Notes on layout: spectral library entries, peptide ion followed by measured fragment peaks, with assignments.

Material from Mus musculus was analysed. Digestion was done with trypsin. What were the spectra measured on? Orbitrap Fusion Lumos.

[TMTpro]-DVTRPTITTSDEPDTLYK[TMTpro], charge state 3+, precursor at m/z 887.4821
213.087 | 8.4 [int PD]
230.170 | 34.6
233.180 | 11.5
305.214 | 21.0 [whole tag]
314.134 | 13.0 [int PDT]
376.288 | 18.8
388.288 | 9.9
404.283 | 22.4
420.242 | 20.3 [b1]
451.320 | 67.2 [y1]
614.383 | 54.4 [y2]
616.362 | 7.0
727.467 | 15.7 [y3]
759.432 | 15.7 [b4-NH3]
766.428 | 12.4
776.459 | 7.9 [b4]
828.515 | 27.1 [y4]
848.007 | 40.6
854.985 | 7.0
943.540 | 15.0 [y5]
980.522 | 7.8
1040.594 | 23.0 [y6]
1072.562 | 10.5
1159.718 | 13.7
1169.634 | 9.1 [y7]
1306.686 | 9.8
1331.661 | 10.7
1491.797 | 100.0 [b11]
1548.830 | 11.2
1592.843 | 22.7 [a12]
1613.811 | 14.8
1620.839 | 32.0 [b12]
1709.964 | 74.4
1832.918 | 50.1 [b14]
1889.950 | 8.9
1915.959 | 12.8 [b15-H2O]
1933.967 | 20.6 [b15]
2047.050 | 9.1 [b16]
2500.290 | 17.8
2642.363 | 13.2
Confidence: 0.99